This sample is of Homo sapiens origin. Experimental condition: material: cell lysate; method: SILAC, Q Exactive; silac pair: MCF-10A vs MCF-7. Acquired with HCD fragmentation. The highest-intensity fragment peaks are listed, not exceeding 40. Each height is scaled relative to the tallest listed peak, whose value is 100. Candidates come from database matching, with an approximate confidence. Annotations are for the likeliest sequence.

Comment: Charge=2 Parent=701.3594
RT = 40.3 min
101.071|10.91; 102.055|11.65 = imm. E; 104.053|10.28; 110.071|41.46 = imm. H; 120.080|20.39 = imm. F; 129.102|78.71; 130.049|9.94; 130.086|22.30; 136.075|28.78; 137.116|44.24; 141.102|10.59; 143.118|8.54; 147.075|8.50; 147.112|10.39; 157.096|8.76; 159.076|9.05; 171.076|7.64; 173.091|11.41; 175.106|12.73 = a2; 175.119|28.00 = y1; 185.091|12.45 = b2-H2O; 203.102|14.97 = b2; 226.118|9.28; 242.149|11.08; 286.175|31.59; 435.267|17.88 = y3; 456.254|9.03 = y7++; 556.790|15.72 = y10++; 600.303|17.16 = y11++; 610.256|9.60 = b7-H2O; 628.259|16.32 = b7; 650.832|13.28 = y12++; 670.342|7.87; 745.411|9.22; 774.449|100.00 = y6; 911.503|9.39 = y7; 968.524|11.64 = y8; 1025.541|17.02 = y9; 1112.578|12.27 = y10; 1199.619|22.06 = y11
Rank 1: TTSSGGHPLEFLR (prob. 99%)
Mods: none | Precursor mass error: -0.4 ppm | Matched intensity: 54% | Protein: UV excision repair protein RAD23 homolog B (RAD23B, P54727) | Location: 268-280 | Stretches of unproven order: P8-E10, F11-L12